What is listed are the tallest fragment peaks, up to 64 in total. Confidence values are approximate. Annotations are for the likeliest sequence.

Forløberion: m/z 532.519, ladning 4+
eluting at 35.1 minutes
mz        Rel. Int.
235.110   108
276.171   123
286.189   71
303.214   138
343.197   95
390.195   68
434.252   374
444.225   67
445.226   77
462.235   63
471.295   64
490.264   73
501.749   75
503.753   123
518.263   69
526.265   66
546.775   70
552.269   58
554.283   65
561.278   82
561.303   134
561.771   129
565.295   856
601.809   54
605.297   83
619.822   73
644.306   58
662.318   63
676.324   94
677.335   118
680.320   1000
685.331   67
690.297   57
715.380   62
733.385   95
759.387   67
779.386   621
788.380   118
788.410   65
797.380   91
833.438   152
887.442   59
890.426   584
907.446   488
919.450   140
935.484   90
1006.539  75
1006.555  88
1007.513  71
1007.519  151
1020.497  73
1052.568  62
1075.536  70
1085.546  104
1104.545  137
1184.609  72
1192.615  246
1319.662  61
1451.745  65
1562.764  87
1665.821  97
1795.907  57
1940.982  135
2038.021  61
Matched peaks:
  303.214 y2
  434.252 y3
  565.295 y4
  680.320 y5
  779.386 y6
  390.195 y6 2+
  907.446 y7
  503.753 y8 2+
  554.283 y9 2+
  662.318 y11 2+
  1665.821 y14
  1940.982 y16
  462.235 b4
  561.303 b5
  676.324 b6
  1562.764 b14
  286.189 y2-NH3
  890.426 y7-NH3
  445.226 y7-H2O 2+
  444.225 b4-H2O
  276.171 int. FK
  343.197 int. KVD
  490.264 int. DFKV
Best hit: ADFKVDQDTTVQVDMMKR (confidence 0.90)
Bonds covered: 13 of 17 | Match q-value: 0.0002 | Precursor neutral mass: 2126.047 Da | Order not shown by the fragments: A1-D2, F3-K4, D8-T9, K17-R18

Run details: Sample details: extract: PBS wash with protease inhibitors. The proteins underwent trypsin digestion. Mass spectrometer used: timsTOF Pro.